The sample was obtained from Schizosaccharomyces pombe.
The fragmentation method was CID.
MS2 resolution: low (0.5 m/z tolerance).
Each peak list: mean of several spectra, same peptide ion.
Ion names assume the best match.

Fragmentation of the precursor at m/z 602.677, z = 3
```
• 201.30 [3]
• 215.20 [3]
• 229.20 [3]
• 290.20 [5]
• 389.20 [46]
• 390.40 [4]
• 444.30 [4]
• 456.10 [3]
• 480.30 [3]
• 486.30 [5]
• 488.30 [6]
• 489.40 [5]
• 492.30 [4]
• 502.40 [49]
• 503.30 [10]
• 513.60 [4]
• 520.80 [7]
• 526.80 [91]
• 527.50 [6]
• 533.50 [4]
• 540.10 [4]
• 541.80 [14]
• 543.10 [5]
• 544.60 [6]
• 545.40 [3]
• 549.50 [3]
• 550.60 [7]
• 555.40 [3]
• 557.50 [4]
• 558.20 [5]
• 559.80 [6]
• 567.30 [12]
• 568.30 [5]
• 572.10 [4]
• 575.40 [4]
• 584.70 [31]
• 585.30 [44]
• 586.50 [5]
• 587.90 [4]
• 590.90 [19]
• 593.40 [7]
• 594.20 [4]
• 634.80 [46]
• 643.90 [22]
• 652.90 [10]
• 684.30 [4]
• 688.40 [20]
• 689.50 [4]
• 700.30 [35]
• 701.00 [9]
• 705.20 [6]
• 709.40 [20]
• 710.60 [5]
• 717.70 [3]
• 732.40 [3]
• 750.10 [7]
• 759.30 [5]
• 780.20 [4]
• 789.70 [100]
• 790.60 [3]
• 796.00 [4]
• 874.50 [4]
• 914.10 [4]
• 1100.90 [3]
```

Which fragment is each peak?
229.20 (b2) | 290.20 (y2) | 389.20 (y3) | 390.40 (y3 M+1) | 502.40 (y4) | 503.30 (y4 M+1) | 526.80 (y14+++) | 643.90 (b12-H2O++) | 652.90 (b12++) | 688.40 (y6) | 689.50 (y6 M+1) | 709.40 (b13++) | 789.70 (y14++) | 874.50 (y8)

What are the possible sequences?
EVPAFKFISVSVLVDR
Conf.: 0.99
Alternatives: nothing close

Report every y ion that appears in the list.
y2, y3, y4, y6, y8 and y14.

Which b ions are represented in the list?
b2, b12 and b13.

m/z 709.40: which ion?
The ion at m/z 709.40 is b13++, corresponding to the first 13 residues (EVPAFKFISVSVL), charge 2+.

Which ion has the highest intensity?
m/z 789.70 represents y14++, namely the last 14 residues (PAFKFISVSVLVDR), charge 2+.